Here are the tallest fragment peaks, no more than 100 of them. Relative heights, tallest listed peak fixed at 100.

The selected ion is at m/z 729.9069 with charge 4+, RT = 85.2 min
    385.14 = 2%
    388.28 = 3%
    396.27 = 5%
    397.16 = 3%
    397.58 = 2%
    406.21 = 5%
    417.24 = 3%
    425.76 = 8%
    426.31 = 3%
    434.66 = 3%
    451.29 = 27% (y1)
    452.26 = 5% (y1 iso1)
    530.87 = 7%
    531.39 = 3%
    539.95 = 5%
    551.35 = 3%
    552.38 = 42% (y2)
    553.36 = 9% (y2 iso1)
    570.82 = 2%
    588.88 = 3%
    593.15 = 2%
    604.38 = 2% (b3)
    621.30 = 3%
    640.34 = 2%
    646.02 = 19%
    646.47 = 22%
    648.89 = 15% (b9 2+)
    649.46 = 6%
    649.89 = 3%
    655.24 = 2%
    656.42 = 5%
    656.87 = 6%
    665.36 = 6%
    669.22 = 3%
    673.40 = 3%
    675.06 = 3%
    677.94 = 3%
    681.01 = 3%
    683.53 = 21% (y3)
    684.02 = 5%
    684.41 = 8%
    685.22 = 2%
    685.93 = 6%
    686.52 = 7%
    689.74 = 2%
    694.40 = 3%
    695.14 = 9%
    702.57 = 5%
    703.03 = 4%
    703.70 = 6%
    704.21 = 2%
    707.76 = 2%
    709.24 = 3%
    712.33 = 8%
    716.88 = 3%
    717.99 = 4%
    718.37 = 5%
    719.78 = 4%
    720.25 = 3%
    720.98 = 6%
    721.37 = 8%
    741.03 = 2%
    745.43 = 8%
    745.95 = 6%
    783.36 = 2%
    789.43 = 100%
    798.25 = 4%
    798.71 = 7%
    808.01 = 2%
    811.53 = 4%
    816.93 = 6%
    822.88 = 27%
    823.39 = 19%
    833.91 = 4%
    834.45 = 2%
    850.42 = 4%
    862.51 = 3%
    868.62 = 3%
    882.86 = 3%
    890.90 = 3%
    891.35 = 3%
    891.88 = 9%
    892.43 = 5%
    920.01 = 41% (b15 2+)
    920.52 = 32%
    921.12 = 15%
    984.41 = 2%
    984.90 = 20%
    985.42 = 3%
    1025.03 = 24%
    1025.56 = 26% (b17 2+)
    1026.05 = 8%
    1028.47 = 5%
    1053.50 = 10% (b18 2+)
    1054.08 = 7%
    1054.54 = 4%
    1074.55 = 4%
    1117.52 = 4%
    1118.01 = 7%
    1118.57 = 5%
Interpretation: [TMTpro]-DIAPVLNLRPSDAGDPIGQMTK[TMTpro]
ID confidence: near certain, 99%
Modifications: a TMTpro tag on the N-terminus and a TMTpro tag on K22
Elemental formula: C115[13C]14H216N30[15N]4O39S
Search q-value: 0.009
Measured neutral mass: 2915.598 Da
Residues the ladder does not order: D1-A3, P4-R9, P10-D15, P16-I17

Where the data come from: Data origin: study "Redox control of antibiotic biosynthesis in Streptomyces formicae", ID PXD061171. Sample origin: Streptomyces formicae. Protein cleavage by trypsin. The peptide ions were fragmented by CID; the mass spectrometer was Orbitrap Eclipse. MS2 resolution: low (0.5 m/z tolerance).